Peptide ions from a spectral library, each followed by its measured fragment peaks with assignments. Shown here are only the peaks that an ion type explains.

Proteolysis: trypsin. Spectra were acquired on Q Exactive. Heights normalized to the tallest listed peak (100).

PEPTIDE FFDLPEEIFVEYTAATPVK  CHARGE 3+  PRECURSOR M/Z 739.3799
BEGIN PEAKS
    120.082: I = 100 [imm F]
    129.103: I = 4 [y1-H2O]
    130.087: I = 4 [y1-NH3]
    136.076: I = 22 [imm Y]
    145.098: I = 2 [int. TA-CO]
    147.113: I = 13 [y1]
    169.134: I = 10 [int. PV-CO]
    173.093: I = 3 [int. TA]
    197.130: I = 8 [int. PV]
    199.108: I = 8 [int. TP]
    201.124: I = 5 [int. DL-CO]
    219.150: I = 9 [int. FV-CO]
    227.103: I = 16 [int. PE]
    229.119: I = 5 [int. DL]
    244.130: I = 5 [int. TAA]
    246.181: I = 5 [y2]
    247.108: I = 4 [int. YT-H2O]
    247.144: I = 4 [int. FV]
    259.094: I = 2 [int. EE]
    261.161: I = 2 [int. IF]
    263.103: I = 2 [int. FD]
    265.119: I = 5 [int. YT]
    267.150: I = 19 [a2]
    295.145: I = 7 [b2]
    298.178: I = 2 [int. TPV]
    343.236: I = 42 [y3]
    356.146: I = 33 [int. PEE]
    410.172: I = 30 [b3]
    426.272: I = 2 [y4-H2O]
    444.283: I = 15 [y4]
    469.231: I = 14 [int. LPEE]
    495.262: I = 2 [a4]
    497.310: I = 3 [y5-H2O]
    515.321: I = 7 [y5]
    523.258: I = 3 [b4]
    586.358: I = 13 [y6]
    616.301: I = 7 [int. PEEIF]
    687.407: I = 13 [y7]
    715.365: I = 3 [int. PEEIFV]
    850.474: I = 14 [y8]
    860.389: I = 2 [b7-H2O]
    878.396: I = 10 [b7]
    961.497: I = 4 [y17++]
    979.510: I = 14 [y9]
    991.482: I = 6 [b8]
    1078.579: I = 7 [y10]
    1225.644: I = 3 [y11]
END PEAKS
How sure: high, 99%

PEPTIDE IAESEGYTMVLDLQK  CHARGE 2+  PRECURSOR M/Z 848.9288
BEGIN PEAKS
    101.072: I = 12 [imm Q]
    102.056: I = 26 [imm E]
    129.103: I = 23 [y1-H2O]
    130.087: I = 13 [y1-NH3]
    136.076: I = 28 [imm Y]
    147.113: I = 21 [y1]
    157.134: I = 72 [a2]
    173.093: I = 10 [int. AE-CO]
    185.129: I = 100 [b2]
    187.072: I = 13 [int. EG]
    189.087: I = 14 [int. ES-CO]
    199.072: I = 26 [int. ES-H2O]
    201.087: I = 27 [int. AE]
    201.123: I = 10 [int. LD-CO]
    205.100: I = 11 [int. TM-CO]
    217.083: I = 25 [int. ES]
    229.119: I = 8 [int. LD]
    231.117: I = 7 [int. MV]
    233.096: I = 11 [int. TM]
    242.150: I = 10 [int. LQ]
    257.162: I = 17 [y2-H2O]
    258.145: I = 35 [y2-NH3]
    270.108: I = 12 [int. AES-H2O]
    274.102: I = 19 [int. SEG]
    275.172: I = 19 [y2]
    288.121: I = 13 [int. AES]
    304.131: I = 8 [int. GYT-H2O]
    314.171: I = 12 [b3]
    322.141: I = 12 [int. GYT]
    328.187: I = 13 [int. VLD]
    332.164: I = 14 [int. TMV]
    383.195: I = 9 [b4-H2O]
    388.256: I = 26 [y3]
    459.226: I = 6 [int. MVLD]
    486.259: I = 6 [y4-NH3]
    503.282: I = 42 [y4]
    616.369: I = 44 [y5]
    715.432: I = 22 [y6]
    846.475: I = 22 [y7]
    947.524: I = 45 [y8]
    1110.579: I = 6 [y9]
    1167.613: I = 28 [y10]
END PEAKS
How sure: high, 99%

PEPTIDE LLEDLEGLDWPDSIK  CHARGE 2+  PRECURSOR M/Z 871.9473
BEGIN PEAKS
    102.055: I = 6 [imm E]
    129.103: I = 6 [y1-H2O]
    130.086: I = 6 [y1-NH3]
    147.113: I = 12 [y1]
    159.092: I = 17 [imm W]
    173.129: I = 9 [int. SI-CO]
    183.113: I = 2 [int. SI-H2O]
    199.181: I = 85 [a2]
    201.124: I = 9 [int. SI]
    213.087: I = 7 [int. PD]
    215.139: I = 9 [int. LE-CO]
    227.066: I = 7 [int. ED-H2O]
    227.175: I = 49 [b2]
    229.118: I = 10 [int. DL]
    243.134: I = 22 [int. LE]
    245.077: I = 14 [int. ED]
    260.197: I = 5 [y2]
    282.108: I = 11 [int. PDS-H2O]
    300.119: I = 22 [int. PDS]
    300.155: I = 6 [int. LEG]
    302.114: I = 4 [int. DW]
    340.150: I = 8 [int. LED-H2O]
    347.230: I = 24 [y3]
    356.217: I = 6 [b3]
    358.161: I = 42 [int. LED]
    413.200: I = 4 [int. PDSI]
    415.183: I = 9 [int. DLEG]
    443.250: I = 3 [a4]
    462.257: I = 6 [y4]
    471.244: I = 18 [b4]
    541.295: I = 6 [y5-H2O]
    559.310: I = 100 [y5]
    571.286: I = 7 [y10-H2O++]
    727.381: I = 3 [y6-H2O]
    728.366: I = 2 [y6-NH3]
    745.388: I = 49 [y6]
    860.410: I = 19 [y7]
    1030.523: I = 37 [y9]
    1141.548: I = 8 [y10-H2O]
    1159.567: I = 12 [y10]
    1272.644: I = 4 [y11]
    1387.676: I = 4 [y12]
    1516.699: I = 8 [y13]
END PEAKS
How sure: high, 99%